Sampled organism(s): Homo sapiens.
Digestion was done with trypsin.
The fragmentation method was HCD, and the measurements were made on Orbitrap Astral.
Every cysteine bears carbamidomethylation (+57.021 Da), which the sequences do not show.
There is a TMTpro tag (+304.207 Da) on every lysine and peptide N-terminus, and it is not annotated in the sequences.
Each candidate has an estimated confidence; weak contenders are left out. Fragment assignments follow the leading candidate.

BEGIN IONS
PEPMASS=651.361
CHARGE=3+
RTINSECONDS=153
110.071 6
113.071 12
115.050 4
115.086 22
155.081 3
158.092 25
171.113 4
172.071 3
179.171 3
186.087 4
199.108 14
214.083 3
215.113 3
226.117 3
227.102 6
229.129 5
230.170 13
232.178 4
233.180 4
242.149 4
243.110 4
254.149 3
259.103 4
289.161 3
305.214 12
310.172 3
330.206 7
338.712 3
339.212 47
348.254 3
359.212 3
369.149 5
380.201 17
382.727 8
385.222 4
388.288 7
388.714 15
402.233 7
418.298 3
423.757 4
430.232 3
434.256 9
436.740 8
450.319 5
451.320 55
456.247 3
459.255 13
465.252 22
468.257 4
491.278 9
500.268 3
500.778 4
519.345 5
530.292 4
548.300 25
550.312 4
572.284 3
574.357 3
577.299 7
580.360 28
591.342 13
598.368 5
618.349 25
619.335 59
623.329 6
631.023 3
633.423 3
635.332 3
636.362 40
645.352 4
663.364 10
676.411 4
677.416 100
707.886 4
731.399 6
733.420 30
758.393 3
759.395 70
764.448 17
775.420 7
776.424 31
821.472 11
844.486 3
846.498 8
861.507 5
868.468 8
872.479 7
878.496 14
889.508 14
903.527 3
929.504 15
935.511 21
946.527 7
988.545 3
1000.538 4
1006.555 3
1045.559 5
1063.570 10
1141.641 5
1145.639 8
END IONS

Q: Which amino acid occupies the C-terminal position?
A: Lysine (K)

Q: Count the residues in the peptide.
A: Its length is 15 residues.

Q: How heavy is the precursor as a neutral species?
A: Mass (neutral) 1951.061 Da, computed as (m/z − 1.00728) × 3.

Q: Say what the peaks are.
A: 677.416 y3, 759.395 b5-NH3, 619.335 b4, 451.320 y1, 339.212 y3++, 776.424 b5, 580.360 y2, 548.300 b3, 465.252 b7-NH3++, 935.511 y7, 380.201 b5-NH3++, 764.448 y4, 388.714 b5++, 929.504 b7-NH3, 889.508 b6, 878.496 y6, 199.108 int. PE-CO, 591.342 a4, 459.255 y7-H2O++, 305.214 tag ion, 821.472 y5, 1063.570 y9, 434.256 b1, 491.278 b2, 382.727 y4++, 436.740 b6-NH3++, 402.233 y5-H2O++, 946.527 b7, 872.479 b6-NH3, 330.206 y3-H2O++, 227.102 int. PE, 731.399 y13++, 861.507 a6, 229.129 int. AR[Deamidated], 1045.559 y9-H2O, 171.113 int. LG, 645.352 precursor-H2O+++, 259.103 int. GGGS, 500.778 b8-NH3++, 468.257 y7++, 242.149 int. LGA, 243.110 int. GAGG, 530.292 b3-H2O, 1000.538 b8-NH3, 186.087 int. GGA, 115.050 int. GG, 1006.555 y8, 172.071 int. GGG, 988.545 y8-H2O

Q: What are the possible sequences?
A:
- EGGAR[Deamidated]LGAGGGSPEK	0.90

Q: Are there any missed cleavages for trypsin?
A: None present.